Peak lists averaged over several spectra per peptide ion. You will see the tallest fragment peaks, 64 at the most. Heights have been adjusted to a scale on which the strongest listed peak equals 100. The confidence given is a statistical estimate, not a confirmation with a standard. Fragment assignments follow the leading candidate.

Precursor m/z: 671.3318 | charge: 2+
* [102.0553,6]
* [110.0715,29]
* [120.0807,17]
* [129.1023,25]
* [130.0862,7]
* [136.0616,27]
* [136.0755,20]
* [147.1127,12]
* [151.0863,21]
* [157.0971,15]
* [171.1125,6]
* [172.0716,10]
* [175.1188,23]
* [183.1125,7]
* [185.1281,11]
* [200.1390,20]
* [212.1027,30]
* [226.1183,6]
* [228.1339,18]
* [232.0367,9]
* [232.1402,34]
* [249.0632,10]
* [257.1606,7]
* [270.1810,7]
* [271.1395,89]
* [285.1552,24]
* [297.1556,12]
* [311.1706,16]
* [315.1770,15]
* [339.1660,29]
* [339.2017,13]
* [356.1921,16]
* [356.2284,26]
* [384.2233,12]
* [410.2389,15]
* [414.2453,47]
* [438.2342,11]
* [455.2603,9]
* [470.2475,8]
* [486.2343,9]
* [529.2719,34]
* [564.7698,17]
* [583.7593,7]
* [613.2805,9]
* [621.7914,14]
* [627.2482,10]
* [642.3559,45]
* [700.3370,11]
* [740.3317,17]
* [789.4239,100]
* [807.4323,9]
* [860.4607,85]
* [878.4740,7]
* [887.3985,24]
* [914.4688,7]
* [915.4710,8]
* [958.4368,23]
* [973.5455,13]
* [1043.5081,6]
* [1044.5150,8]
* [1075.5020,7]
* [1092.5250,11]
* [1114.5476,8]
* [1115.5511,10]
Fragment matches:
789.42: y7-H3PO4
271.14: b3
860.46: y8-H3PO4
414.25: y4-H3PO4
642.36: y6-H3PO4
232.14: y2
529.27: y5-H3PO4
356.23: a4
129.10: a2
285.16: internal GNL
887.40: y7
175.12: y1
958.44: y8
200.14: internal NL-CO
228.13: internal NL
120.08: immonium F
740.33: y6
356.19: internal GNLA
157.10: b2
315.18: y3-H3PO4
621.79: y11++
973.55: y9-H3PO4
384.22: b4
185.13: internal LA
438.23: b5-NH3
172.07: internal GN
627.25: y5
455.26: b5
613.28: y11-NH3++
Potential peptides: {"VGNLAFLDVT[+79.9663]GR": "firm, 99%"}
Elemental formula: C56H93N16O20P | Calculated mass: 1340.6490 Da | Protein match: DNA-binding transcriptional dual regulator CRP (crp, P0ACJ8) | Location: 132-143 | Organism: Escherichia coli | Residues whose order the peaks leave open: D8-T10

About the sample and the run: Taxon: Escherichia coli. The fragments were produced by HCD.